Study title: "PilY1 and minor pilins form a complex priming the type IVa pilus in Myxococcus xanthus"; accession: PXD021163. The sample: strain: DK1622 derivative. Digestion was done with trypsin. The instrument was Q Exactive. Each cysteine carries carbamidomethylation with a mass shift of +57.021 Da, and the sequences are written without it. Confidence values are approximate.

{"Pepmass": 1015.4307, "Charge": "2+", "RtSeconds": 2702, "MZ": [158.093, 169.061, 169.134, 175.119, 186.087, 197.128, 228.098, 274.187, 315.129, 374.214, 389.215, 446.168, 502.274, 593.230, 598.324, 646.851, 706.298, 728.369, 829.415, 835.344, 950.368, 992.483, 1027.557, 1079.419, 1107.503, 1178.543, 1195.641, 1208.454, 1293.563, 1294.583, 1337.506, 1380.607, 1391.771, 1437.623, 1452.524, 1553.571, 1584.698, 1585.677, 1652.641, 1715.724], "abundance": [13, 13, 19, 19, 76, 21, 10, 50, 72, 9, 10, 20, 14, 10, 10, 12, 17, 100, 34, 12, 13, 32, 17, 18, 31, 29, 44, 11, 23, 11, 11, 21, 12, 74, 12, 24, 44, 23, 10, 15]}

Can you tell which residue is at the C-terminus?
Arginine, symbol R.

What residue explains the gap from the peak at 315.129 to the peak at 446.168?
Gap of 131.039 observed, consistent with residue mass 131.040 for methionine (M).

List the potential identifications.
NAEMFGSDADYTPEQQAR (0.99)

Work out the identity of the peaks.
175.119 is y1+; 374.214 is y3+; 502.274 is y4+; 728.369 is y6+; 829.415 is y7+; 992.483 is y8+; 1107.503 is y9+; 1178.543 is y10+; 1293.563 is y11+; 1380.607 is y12+; 1437.623 is y13+; 1584.698 is y14+; 1715.724 is y15+; 186.087 is b2+; 315.129 is b3+; 446.168 is b4+; 169.061 is b2-NH3+; 158.093 is a2+

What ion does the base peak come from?
That's y6+ at m/z 728.369, in other words the last 6 residues (PEQQAR), charge 1+.

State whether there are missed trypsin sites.
Zero missed sites.

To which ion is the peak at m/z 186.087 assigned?
m/z 186.087 is b2+: the first 2 residues (NA), charge 1+.